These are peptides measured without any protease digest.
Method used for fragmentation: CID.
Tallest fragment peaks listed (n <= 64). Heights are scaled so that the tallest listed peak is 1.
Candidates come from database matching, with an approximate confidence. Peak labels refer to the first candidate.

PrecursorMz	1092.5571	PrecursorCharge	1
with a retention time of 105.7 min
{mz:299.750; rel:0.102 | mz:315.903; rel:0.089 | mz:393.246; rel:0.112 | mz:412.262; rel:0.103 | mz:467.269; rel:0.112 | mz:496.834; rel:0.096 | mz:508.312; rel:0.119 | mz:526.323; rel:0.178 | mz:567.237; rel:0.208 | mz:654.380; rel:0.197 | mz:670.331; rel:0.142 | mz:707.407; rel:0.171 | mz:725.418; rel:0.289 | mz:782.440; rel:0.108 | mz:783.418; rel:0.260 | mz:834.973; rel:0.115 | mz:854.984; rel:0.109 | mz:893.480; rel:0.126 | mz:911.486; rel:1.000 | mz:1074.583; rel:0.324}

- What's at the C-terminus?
  Tyrosine (Y).

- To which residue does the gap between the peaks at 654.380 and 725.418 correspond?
  They sit 71.038 apart, and that matches alanine (A) (residue mass 71.037).

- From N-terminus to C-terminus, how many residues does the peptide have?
  Peptide length = 10 residues.

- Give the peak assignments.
  m/z 567.237: y5
m/z 526.323: b5
m/z 654.380: b6
m/z 725.418: b7
m/z 782.440: b8
m/z 911.486: b9
m/z 508.312: b5-H2O
m/z 707.407: b7-H2O
m/z 893.480: b9-H2O

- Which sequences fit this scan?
  EAVLIQAGEY
Confidence: 99%

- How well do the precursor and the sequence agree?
  A theoretical m/z of 1092.5572 puts the error at -0.1 ppm.